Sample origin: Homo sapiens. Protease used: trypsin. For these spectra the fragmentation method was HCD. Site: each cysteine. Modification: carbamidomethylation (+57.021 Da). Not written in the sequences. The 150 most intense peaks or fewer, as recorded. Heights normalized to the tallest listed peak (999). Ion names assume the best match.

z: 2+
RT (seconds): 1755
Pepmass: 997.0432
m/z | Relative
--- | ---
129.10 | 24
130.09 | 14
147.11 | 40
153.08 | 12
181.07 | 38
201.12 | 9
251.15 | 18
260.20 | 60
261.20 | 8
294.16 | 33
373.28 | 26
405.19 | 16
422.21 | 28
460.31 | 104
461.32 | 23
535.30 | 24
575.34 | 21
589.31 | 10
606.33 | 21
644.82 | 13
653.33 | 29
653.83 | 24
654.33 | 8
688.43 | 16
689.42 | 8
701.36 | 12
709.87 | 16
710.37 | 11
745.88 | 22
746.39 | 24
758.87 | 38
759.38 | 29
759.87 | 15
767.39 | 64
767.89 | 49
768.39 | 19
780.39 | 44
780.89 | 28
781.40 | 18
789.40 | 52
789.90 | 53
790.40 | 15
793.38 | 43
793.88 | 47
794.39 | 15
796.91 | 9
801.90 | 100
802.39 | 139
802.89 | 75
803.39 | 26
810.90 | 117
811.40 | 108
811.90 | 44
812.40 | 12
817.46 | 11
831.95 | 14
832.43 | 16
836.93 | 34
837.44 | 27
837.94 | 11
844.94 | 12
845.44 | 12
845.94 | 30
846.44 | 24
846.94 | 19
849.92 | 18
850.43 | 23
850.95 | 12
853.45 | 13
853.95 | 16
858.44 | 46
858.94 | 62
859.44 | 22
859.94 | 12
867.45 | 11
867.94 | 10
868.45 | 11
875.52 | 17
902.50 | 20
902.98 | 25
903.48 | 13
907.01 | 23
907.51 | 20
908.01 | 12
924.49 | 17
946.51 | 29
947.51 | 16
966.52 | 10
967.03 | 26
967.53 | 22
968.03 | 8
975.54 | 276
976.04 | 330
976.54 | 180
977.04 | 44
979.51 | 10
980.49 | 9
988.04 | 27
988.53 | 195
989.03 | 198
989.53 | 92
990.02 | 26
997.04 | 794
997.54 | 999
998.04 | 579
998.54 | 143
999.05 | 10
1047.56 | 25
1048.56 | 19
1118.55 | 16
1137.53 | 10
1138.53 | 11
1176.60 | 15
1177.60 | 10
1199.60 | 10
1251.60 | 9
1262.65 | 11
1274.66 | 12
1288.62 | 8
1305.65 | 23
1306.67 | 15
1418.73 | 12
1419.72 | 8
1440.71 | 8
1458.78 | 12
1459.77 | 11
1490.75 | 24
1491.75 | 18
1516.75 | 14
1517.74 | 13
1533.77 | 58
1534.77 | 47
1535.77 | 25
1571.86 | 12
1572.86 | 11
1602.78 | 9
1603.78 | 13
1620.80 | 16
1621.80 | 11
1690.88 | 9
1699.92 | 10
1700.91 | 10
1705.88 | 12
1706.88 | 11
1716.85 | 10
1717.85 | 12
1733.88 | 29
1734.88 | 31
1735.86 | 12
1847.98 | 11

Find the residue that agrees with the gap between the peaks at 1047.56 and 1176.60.
Gap: 129.04 | Match: glutamate (E) | Residue mass: 129.04

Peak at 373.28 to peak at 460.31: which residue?
The gap amounts to 87.03; the matching residue is serine (S) at residue mass 87.03.

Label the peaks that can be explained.
147.11	y(1)+
260.20	y(2)+
373.28	y(3)+
460.31	y(4)+
575.34	y(5)+
688.43	y(6)+
817.46	y(7)+
946.51	y(8)+
1118.55	y(10)+
1274.66	y(11)+
1458.78	y(13)+
1571.86	y(14)+
1699.92	y(15)+
907.01	y(16)++
181.07	b(1)+
294.16	b(2)+
422.21	b(3)+
535.30	b(4)+
606.33	b(5)+
875.52	b(7)+
1047.56	b(9)+
1176.60	b(10)+
1305.65	b(11)+
653.33	b(11)++
1418.73	b(12)+
709.87	b(12)++
1533.77	b(13)+
767.39	b(13)++
1620.80	b(14)+
810.90	b(14)++
1733.88	b(15)+
867.45	b(15)++
129.10	y(1)-H2O+
130.09	y(1)-NH3+
405.19	b(3)-NH3+
589.31	b(5)-NH3+
1288.62	b(11)-NH3+
644.82	b(11)-NH3++
701.36	b(12)-NH3++
1516.75	b(13)-NH3+
758.87	b(13)-NH3++
1602.78	b(14)-H2O+
1603.78	b(14)-NH3+
801.90	b(14)-H2O++
802.39	b(14)-NH3++
1716.85	b(15)-NH3+
858.44	b(15)-H2O++
858.94	b(15)-NH3++
153.08	a(1)+
1705.88	a(15)+
988.04	p-H2O++
988.53	p-NH3++
997.04	p++
201.12	SL internal
261.20	y(2)+ iso1
461.32	y(4)+ iso1
653.83	b(11)++ iso1
654.33	b(11)++ iso2
710.37	b(12)++ iso1
759.38	b(13)-NH3++ iso1
767.89	b(13)++ iso1
768.39	b(13)++ iso2
802.89	b(14)-NH3++ iso1
803.39	b(14)-NH3++ iso2
811.40	b(14)++ iso1
811.90	b(14)++ iso2
812.40	b(14)++ iso3
859.44	b(15)-NH3++ iso1
859.94	b(15)-NH3++ iso2
867.94	b(15)++ iso1
868.45	b(15)++ iso2
907.51	y(16)++ iso1
908.01	y(16)++ iso2
947.51	y(8)+ iso1
989.03	p-NH3++ iso1
989.53	p-NH3++ iso2
990.02	p-NH3++ iso3
997.54	p++ iso1
998.04	p++ iso2
998.54	p++ iso3
1048.56	b(9)+ iso1
1177.60	b(10)+ iso1
1419.72	b(12)+ iso1
1459.77	y(13)+ iso1
1534.77	b(13)+ iso1
1535.77	b(13)+ iso2
1572.86	y(14)+ iso1
1621.80	b(14)+ iso1
1700.91	y(15)+ iso1
1706.88	a(15)+ iso1
1717.85	b(15)-NH3+ iso1
1734.88	b(15)+ iso1

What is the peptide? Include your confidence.
[+43.0058]-HLQLAIRGDEELDSLIK
Match probability: 99%
Not ruled out: none close

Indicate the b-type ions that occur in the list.
b1, b2, b3, b4, b5, b7, b9, b10, b11, b12, b13, b14 and b15.

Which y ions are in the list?
y1, y2, y3, y4, y5, y6, y7, y8, y10, y11, y13, y14, y15 and y16.

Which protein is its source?
Histone H2A.Z (H2AZ1, P0C0S5), residues 86 to 102; it is shared, with other genes numbering 1.